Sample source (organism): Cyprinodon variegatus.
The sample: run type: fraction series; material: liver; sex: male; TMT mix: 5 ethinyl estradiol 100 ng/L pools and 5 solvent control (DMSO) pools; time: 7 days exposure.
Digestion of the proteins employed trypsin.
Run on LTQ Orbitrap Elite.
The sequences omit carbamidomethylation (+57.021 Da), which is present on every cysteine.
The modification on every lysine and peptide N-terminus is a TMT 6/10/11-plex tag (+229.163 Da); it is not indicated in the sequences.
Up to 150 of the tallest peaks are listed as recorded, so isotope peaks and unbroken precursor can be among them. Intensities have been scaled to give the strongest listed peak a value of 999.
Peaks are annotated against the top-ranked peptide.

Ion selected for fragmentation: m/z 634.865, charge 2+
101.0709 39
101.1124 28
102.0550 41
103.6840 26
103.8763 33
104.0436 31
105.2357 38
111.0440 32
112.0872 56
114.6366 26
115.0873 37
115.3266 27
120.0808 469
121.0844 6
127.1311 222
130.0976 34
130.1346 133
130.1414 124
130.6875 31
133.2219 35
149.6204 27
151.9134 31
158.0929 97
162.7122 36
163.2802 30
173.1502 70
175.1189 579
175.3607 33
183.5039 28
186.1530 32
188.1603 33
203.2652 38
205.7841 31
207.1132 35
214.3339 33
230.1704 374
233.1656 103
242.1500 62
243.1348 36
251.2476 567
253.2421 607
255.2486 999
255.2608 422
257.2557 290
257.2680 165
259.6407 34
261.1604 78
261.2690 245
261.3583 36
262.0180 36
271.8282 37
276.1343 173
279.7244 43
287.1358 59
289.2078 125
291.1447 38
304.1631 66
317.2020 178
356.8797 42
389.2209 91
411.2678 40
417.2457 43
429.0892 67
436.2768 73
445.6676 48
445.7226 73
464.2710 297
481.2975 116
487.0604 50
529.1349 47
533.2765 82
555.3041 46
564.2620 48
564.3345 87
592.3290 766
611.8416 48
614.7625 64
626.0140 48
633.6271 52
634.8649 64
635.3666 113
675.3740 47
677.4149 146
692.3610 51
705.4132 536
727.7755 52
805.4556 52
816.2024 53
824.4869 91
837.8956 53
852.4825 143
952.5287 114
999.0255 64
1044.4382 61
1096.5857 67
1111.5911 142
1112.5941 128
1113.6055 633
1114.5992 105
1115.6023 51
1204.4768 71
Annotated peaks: 175.1189 [y1 +R], 304.1631 [y2 +E], 417.2457 [y3 +L], 805.4556 [y6 +QLF], 952.5287 [y7 +F], 317.2020 [b1 +S], 464.2710 [b2 +F], 592.3290 [b3 +Q], 705.4132 [b4 +L], 852.4825 [b5 +F], 158.0929 [y1-NH3], 287.1358 [y2-NH3], 289.2078 [a1], 436.2768 [a2], 564.3345 [a3], 677.4149 [a4], 824.4869 [a5], 634.8649 [prec(2+)], 389.2209 [int(FQL)], 101.0709 [Imm-Q], 102.0550 [Imm-E], 112.0872 [Imm-R-NH3], 120.0808 [Imm-F], 230.1704 [intact tag], 127.1311 [tag reporter], 130.1346 [tag reporter], 130.1414 [tag reporter], 121.0844 [Imm-F M+1]
Suggested sequence: SFQLFLER
ID confidence: 99%
Modified residues: only the fixed ones
Elemental formula: C57[13C]4H94N13[15N]O15
Observed mass: 1267.715 Da